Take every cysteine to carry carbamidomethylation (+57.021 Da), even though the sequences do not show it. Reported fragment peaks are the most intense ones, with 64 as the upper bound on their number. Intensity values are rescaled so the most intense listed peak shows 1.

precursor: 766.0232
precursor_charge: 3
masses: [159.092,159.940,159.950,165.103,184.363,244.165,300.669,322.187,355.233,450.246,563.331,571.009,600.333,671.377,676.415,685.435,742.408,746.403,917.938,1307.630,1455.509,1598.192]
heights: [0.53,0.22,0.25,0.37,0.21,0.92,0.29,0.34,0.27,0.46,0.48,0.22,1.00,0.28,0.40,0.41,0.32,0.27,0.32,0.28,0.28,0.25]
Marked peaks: 244.165 -> y2; 600.333 -> y6; 300.669 -> y6^2; 671.377 -> y7; 742.408 -> y8; 1307.630 -> y13; 917.938 -> y18^2; 159.092 -> W immonium
Proposed peptide: SSTWSMTAHATTYEAAPTSAPK
Posterior probability: 0.90
Could also be: none
Molecular formula: C99H150N26O35S; Error: +0.0 ppm; Bonds covered: 6 of 21; Organism: Homo sapiens; Precursor neutral mass: 2295.048 Da

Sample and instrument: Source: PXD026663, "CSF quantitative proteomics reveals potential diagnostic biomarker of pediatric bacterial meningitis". The biological material was derived from Homo sapiens. The sample: material: cerebrospinal fluid. The proteins were cleaved with trypsin. The measurements were made on Q Exactive. The software merged each recognised isotope cluster into one peak at charge 1.